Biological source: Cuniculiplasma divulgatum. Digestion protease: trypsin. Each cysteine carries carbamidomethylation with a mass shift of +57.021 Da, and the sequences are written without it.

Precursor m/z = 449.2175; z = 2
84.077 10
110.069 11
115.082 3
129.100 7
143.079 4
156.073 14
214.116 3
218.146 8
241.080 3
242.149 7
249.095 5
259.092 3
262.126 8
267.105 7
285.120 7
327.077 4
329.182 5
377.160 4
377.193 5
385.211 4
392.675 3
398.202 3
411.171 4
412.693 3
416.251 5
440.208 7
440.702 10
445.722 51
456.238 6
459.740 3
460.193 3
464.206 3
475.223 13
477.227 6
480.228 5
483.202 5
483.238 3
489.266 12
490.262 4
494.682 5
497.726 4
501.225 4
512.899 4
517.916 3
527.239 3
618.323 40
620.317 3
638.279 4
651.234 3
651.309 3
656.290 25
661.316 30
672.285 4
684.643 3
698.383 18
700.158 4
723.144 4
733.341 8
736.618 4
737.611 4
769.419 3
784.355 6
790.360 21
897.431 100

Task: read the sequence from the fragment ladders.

Taking the precursor at m/z 449.2175 with its charge of 2+, we get a neutral mass of 896.420 Da.

y ladder, read from the C-terminal end, beginning with water plus a proton (19.018):
y2 285.120: +266.102 = a gap that fits E + H (order open)
y3 398.202: +113.082 = L/I
y4 527.239: +129.037 = E
y5 656.290: +129.051 = E
y6 784.355: +128.065 = Q
Remaining mass between the last y ion and MH+: 113.07 = L/I

What the steps support is LQEEL(266.102 Da); they leave the rest open. L is written for L/I.

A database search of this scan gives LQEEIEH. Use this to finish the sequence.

266.102 Da is EH, whose residues add up to 266.102.
Calculated mass 896.424 Da; observed 896.420 Da.

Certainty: secure, 99%
Labelled peaks:
mz,ion
110.07,Imm-H
242.15,b2
267.11,y2-H2O
285.12,y2
392.68,y6 2+
398.20,y3
440.21,precursor-H2O 2+
440.70,precursor-NH3 2+
483.20,b4-NH3
527.24,y4
638.28,y5-H2O
656.29,y5
784.36,y6
897.43,precursor